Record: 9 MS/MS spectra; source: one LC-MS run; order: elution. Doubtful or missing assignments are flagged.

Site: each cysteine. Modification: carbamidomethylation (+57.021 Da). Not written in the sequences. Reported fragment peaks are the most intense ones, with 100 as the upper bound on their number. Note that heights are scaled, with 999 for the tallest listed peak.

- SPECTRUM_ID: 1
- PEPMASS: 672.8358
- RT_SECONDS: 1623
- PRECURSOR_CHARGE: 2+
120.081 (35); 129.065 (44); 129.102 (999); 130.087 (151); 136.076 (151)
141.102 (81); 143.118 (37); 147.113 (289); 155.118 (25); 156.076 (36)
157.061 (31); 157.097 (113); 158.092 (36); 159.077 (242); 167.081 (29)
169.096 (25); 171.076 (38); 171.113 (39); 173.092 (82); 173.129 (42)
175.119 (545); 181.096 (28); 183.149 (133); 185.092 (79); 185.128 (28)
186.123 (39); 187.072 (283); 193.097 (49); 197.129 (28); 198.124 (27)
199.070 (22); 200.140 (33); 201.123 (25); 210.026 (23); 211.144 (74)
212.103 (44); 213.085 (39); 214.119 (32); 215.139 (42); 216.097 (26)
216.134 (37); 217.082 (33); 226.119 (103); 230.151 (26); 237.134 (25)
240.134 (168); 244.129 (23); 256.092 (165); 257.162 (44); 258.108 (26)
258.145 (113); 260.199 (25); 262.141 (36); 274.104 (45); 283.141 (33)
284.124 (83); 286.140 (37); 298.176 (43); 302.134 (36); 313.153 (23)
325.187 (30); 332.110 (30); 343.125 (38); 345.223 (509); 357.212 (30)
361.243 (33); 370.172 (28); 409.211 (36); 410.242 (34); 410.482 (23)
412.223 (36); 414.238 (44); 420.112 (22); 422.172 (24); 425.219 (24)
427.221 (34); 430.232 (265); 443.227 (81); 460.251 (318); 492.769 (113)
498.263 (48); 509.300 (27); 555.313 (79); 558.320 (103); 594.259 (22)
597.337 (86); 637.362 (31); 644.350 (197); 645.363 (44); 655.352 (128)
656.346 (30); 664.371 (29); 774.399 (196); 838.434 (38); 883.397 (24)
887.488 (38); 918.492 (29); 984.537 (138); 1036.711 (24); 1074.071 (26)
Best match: DASSPLSEKPADK
Estimated confidence: very strong
Close rivals: none close
Calculated monoisotopic mass: 1343.6569 Da
Precursor error: +0.1 ppm
Share of listed intensity explained: 41%
Protein match: TPR domain protein (TDE_0447, Q73QJ6)
Position in protein: 751-763
Taxon: Treponema denticola
Annotated peaks:
* 129.102 = y1-H2O
* 130.087 = y1-NH3
* 147.113 = y1
* 159.077 = a2
* 187.072 = b2
* 244.129 = y2-H2O
* 256.092 = b3-H2O
* 262.141 = y2
* 274.104 = b3
* 284.124 = int PAD
* 298.176 = int SPL
* 343.125 = b4-H2O
* 412.223 = y4-H2O
* 427.221 = int PLSE
* 430.232 = y4
* 492.769 = y9++
* 555.313 = int PLSEK
* 558.320 = y5
* 774.399 = y7
* 887.488 = y8
* 984.537 = y9

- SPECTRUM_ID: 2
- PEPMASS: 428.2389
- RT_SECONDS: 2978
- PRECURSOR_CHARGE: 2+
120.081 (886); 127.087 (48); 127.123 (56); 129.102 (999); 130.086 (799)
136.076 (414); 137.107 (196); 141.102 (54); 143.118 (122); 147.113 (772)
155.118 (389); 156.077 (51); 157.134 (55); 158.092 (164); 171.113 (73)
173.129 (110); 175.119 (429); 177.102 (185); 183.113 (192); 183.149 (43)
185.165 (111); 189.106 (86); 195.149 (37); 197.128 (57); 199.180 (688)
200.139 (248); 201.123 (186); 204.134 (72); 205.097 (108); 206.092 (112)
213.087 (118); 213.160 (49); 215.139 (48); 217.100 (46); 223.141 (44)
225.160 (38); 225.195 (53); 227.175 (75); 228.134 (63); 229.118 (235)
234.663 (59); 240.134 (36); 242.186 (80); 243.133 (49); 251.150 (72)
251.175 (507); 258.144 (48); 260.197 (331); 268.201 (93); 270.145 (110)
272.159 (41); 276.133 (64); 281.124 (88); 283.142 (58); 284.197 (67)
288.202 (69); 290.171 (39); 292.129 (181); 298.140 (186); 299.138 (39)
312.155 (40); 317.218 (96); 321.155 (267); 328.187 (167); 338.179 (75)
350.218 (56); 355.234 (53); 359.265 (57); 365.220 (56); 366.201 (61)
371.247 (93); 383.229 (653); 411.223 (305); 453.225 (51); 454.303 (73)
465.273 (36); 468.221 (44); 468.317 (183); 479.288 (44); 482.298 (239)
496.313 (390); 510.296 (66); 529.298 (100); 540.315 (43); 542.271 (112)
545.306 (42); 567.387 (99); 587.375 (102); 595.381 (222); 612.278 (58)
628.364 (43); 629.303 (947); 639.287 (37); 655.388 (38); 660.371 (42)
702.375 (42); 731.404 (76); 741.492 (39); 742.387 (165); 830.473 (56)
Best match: LISGFYR
Estimated confidence: strong
Close rivals: none close
Calculated monoisotopic mass: 854.4650 Da
Precursor error: -2.1 ppm
Share of listed intensity explained: 29%
Protein match: ABC transporter, ATP-binding/permease protein (TDE_0819, Q73PI0)
Position in protein: 380-386
Taxon: Treponema denticola
Annotated peaks:
* 120.081 = imm. F
* 136.076 = imm. Y
* 158.092 = y1-NH3
* 175.119 = y1
* 199.180 = a2
* 227.175 = b2
* 240.134 = int ISG-H2O
* 258.144 = int ISG
* 292.129 = int SGF
* 321.155 = y2-NH3
* 338.179 = y2
* 468.221 = y3-NH3
* 542.271 = y4
* 612.278 = y5-NH3
* 629.303 = y5
* 742.387 = y6

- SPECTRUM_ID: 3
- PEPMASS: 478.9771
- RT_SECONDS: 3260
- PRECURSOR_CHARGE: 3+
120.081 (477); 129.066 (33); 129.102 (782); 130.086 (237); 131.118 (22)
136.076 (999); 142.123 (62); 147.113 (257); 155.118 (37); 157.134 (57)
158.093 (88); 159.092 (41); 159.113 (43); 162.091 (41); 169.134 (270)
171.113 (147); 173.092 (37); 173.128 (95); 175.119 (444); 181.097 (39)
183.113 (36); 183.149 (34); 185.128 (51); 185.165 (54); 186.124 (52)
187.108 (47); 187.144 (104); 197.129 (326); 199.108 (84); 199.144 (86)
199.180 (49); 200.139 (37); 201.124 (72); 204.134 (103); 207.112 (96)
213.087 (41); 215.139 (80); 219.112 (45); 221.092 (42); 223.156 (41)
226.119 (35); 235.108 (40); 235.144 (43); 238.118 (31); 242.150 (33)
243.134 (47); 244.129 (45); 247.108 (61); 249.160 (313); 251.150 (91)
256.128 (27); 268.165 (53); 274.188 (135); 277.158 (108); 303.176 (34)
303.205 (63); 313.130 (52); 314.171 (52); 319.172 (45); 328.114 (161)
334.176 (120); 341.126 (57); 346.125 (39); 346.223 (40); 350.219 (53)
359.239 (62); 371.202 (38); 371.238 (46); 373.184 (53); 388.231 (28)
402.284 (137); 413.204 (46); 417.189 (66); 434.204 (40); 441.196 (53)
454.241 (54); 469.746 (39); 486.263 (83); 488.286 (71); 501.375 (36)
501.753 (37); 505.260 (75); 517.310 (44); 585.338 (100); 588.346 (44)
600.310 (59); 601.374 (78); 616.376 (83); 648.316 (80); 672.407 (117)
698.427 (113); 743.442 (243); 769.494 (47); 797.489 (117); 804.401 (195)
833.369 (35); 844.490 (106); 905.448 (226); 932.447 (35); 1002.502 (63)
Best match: TRDIVLVHLLKK
Estimated confidence: strong
Close rivals: none close
Calculated monoisotopic mass: 1433.9082 Da
Precursor error: +0.9 ppm
Share of listed intensity explained: 18%
Protein match: Asparaginase (TDE_0198, Q73R93)
Position in protein: 283-294
Taxon: Treponema denticola
Annotated peaks:
* 129.102 = y1-H2O
* 130.086 = y1-NH3
* 147.113 = y1
* 373.184 = b3
* 486.263 = b4
* 501.375 = y4
* 585.338 = b5
* 698.427 = b6
* 769.494 = a7
* 797.489 = b7
Further peaks fit a co-eluting peptide: LTAALELAR/2 at m/z 479.29, with y1 175.119, b2 215.139, y3 359.239, y4 488.286, y6 672.407, y7 743.442, y8 844.490

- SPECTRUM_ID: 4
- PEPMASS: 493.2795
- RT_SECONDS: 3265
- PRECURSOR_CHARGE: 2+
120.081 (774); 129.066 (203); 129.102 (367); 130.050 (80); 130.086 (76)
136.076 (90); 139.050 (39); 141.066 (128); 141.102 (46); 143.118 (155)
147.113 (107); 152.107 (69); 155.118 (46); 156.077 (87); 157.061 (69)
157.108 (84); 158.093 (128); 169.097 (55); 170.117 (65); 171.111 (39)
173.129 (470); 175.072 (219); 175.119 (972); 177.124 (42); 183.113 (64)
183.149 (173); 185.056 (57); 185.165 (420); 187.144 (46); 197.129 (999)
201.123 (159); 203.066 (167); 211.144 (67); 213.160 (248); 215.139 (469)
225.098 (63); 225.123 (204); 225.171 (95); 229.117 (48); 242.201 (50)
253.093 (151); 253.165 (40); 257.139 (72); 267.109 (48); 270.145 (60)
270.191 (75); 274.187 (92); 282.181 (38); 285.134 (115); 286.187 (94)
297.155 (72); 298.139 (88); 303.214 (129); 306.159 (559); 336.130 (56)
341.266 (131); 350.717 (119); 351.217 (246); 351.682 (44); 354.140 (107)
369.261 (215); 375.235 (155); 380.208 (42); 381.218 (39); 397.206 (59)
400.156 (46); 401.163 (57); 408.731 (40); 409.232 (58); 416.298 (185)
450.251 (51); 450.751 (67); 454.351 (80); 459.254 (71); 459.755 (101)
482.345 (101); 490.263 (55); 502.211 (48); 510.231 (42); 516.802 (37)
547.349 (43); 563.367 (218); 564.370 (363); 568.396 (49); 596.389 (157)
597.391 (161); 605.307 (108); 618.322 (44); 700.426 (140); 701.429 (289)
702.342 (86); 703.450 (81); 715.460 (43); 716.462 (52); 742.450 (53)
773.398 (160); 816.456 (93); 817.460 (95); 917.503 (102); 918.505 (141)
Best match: IVAPIADMR
Estimated confidence: moderate
Close rivals: none close
Annotated peaks:
* 157.108 = y1-H2O
* 158.093 = y1-NH3
* 175.119 = y1
* 185.165 = a2
* 213.160 = b2
* 306.159 = y2
* 351.682 = y6++
* 605.307 = y5
* 773.398 = y7

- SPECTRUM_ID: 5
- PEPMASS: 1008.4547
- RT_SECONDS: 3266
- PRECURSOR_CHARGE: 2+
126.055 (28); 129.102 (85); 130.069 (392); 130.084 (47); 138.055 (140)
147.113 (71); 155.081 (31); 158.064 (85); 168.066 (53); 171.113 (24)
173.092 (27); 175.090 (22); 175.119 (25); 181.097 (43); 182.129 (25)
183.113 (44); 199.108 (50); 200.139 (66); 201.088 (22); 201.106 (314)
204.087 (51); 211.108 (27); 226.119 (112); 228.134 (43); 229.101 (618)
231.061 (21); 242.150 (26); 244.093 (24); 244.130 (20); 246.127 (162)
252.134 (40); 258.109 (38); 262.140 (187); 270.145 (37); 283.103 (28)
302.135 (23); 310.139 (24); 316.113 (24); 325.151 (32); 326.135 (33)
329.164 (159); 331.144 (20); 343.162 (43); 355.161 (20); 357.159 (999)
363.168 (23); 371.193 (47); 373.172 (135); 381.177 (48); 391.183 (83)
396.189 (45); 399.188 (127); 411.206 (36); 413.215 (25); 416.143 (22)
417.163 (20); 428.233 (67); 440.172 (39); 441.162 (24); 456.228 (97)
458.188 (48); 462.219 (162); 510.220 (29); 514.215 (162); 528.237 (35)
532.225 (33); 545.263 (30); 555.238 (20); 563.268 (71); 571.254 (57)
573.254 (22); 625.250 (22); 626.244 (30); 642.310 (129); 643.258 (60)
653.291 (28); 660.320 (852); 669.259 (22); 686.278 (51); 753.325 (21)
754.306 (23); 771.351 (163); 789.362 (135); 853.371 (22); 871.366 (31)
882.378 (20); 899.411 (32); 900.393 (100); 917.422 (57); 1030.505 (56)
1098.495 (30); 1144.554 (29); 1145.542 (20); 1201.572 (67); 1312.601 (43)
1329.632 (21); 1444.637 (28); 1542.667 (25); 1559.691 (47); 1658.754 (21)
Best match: unknown

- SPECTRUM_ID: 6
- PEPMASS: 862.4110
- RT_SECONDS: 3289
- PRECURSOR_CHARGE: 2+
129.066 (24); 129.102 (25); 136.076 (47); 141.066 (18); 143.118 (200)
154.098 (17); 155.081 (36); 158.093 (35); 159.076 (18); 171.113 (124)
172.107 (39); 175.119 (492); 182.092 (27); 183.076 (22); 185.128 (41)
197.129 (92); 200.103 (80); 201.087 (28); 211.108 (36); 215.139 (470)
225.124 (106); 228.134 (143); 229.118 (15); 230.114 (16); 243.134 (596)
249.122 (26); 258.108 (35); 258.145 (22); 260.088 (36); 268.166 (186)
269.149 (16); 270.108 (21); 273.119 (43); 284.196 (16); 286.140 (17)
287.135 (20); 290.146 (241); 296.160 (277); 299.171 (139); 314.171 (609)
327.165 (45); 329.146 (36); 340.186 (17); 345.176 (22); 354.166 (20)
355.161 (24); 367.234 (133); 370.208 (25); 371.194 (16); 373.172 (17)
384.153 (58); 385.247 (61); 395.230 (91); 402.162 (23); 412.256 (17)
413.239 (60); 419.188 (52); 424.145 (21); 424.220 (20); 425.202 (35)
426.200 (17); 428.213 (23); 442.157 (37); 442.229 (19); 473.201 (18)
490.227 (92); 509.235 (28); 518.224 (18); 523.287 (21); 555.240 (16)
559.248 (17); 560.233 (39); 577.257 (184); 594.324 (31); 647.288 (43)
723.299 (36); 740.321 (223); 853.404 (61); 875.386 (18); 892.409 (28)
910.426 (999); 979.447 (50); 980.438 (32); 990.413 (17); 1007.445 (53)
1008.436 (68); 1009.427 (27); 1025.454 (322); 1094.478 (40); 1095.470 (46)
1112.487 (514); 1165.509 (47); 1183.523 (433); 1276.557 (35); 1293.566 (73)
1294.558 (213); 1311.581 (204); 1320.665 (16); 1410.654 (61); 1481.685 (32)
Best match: none found

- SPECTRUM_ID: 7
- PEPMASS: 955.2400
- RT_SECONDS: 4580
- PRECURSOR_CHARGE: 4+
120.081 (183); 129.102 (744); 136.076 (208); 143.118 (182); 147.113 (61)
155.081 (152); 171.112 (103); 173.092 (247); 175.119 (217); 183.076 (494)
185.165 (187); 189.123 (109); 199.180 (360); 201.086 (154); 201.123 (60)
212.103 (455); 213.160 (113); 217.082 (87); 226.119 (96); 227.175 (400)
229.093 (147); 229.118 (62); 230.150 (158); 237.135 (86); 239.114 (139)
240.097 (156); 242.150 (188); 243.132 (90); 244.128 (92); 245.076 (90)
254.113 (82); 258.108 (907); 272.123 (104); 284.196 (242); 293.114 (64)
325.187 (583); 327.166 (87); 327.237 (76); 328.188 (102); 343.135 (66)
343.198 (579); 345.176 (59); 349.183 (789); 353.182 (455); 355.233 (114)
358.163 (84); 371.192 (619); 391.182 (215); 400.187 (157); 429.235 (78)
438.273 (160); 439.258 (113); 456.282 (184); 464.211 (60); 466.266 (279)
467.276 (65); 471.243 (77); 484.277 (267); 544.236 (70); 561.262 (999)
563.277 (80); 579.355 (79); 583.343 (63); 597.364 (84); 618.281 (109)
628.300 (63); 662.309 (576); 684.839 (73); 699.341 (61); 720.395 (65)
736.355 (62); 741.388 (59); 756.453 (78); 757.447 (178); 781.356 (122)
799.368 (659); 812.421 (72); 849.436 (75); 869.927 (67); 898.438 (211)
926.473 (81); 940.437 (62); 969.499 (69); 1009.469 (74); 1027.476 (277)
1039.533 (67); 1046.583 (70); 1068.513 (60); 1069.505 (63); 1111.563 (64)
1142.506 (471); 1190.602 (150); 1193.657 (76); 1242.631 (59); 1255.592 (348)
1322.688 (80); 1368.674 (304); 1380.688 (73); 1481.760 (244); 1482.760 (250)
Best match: no reliable match

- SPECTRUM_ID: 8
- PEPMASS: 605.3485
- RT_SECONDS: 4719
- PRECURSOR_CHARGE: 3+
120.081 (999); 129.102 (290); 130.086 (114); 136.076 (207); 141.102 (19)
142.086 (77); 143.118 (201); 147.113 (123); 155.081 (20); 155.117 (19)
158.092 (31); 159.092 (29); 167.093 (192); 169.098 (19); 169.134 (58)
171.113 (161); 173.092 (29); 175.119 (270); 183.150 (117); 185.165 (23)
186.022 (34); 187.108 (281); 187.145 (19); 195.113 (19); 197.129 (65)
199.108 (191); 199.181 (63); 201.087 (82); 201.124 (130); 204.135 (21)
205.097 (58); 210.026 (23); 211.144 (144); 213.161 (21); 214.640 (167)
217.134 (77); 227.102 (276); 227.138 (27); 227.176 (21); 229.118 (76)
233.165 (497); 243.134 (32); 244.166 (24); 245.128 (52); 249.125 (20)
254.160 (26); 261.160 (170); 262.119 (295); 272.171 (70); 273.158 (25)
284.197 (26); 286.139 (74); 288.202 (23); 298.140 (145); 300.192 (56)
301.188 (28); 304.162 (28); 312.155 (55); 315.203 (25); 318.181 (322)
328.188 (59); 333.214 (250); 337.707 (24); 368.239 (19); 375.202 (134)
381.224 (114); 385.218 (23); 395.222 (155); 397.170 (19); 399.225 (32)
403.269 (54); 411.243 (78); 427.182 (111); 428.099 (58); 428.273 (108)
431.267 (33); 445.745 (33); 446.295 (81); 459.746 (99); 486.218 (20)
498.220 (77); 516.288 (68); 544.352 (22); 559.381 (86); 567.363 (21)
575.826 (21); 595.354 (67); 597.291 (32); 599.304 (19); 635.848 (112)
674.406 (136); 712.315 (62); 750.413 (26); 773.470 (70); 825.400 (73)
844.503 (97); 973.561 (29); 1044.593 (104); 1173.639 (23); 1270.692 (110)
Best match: unidentified

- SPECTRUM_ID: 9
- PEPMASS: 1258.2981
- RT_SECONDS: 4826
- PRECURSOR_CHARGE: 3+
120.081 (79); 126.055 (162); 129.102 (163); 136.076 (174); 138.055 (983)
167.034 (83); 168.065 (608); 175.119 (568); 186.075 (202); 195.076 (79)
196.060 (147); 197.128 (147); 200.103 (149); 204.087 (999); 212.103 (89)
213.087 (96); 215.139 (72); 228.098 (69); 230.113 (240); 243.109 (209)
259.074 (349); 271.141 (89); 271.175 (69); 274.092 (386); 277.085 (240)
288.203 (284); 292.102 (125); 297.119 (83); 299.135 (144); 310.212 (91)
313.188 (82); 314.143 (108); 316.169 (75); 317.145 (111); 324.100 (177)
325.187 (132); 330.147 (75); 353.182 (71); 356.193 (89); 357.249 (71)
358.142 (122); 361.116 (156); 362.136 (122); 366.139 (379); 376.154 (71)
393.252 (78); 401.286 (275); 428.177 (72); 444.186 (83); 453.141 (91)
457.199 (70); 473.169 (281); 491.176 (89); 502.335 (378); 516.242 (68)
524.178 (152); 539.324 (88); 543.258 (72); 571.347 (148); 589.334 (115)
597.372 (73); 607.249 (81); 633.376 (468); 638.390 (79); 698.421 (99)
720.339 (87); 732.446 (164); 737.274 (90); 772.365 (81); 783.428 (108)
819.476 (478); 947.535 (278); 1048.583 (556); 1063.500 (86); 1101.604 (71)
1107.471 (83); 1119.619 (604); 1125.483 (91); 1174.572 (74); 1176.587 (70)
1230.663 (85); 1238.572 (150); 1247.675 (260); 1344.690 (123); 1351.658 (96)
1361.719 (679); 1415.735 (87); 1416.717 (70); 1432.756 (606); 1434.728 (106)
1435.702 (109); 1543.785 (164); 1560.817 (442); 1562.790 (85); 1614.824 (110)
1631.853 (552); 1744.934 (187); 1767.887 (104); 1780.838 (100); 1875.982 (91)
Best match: no reliable match
Some peaks fit a peptide that may have been co-isolated: YCEALVDETGTTIDEMVNNLTK/2 at m/z 1258.58, with b2 324.100, b3 453.141, b4 524.178, y5 589.334, y10 1176.587, y13 1435.702, y16 1780.838

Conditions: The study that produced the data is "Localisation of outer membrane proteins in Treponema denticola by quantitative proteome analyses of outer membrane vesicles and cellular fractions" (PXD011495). The sample was taken from Treponema denticola ATCC 35405. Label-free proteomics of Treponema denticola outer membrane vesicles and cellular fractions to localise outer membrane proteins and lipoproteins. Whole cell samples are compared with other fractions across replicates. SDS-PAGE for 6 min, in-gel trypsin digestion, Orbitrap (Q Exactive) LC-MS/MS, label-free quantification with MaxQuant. The sample: strain: ATCC 35405. enzyme=trypsin. Measurements were performed with Q Exactive as the instrument.